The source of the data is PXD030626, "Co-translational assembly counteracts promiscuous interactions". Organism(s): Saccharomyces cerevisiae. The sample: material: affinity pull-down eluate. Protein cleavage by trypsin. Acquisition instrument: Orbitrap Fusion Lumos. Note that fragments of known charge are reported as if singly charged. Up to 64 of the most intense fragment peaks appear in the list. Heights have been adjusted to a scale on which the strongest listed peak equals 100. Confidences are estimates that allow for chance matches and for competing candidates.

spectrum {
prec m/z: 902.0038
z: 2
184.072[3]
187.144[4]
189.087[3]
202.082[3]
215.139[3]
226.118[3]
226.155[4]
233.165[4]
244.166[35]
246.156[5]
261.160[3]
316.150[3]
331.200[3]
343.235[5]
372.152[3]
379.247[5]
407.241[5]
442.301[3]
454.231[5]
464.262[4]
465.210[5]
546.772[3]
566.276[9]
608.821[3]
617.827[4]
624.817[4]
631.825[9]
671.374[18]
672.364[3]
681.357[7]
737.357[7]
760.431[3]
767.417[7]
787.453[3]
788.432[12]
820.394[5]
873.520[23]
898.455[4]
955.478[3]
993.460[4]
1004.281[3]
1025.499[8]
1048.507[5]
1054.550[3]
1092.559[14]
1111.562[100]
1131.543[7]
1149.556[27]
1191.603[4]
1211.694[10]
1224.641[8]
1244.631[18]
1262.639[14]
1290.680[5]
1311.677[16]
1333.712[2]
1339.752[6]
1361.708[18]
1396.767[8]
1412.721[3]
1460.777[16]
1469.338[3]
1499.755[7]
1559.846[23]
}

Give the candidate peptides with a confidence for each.
LGVHGPGSDIDTLVVVPK
Match confidence: confident
Close rivals: n/a

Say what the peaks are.
int(TL-CO) 187.144, int(TL) 215.139, y2-H2O 226.155, y2 244.166, int(SDI) 316.150, y3 343.235, a4 379.247, b4 407.241, y4 442.301, b5 464.262, b12-H2O^2 566.276, b13^2 631.825, b14^2 681.357, y15^2 767.417, b9 820.394, b11 1048.507, b12-H2O 1131.543, b12 1149.556, b13-H2O 1244.631, b13 1262.639, a14 1333.712, y13 1339.752, b14 1361.708, y14 1396.767, b15 1460.777, b16 1559.846

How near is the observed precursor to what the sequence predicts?
The mass error is -0.4 ppm, as the calculated m/z is 902.0042.

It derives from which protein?
Poly(A) polymerase (PAP1, P29468), residues 92 to 109.

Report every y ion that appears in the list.
y2, y3, y4, y13, y14 and y15.

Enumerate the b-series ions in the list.
b4, b5, b9, b11, b12, b13, b14, b15 and b16.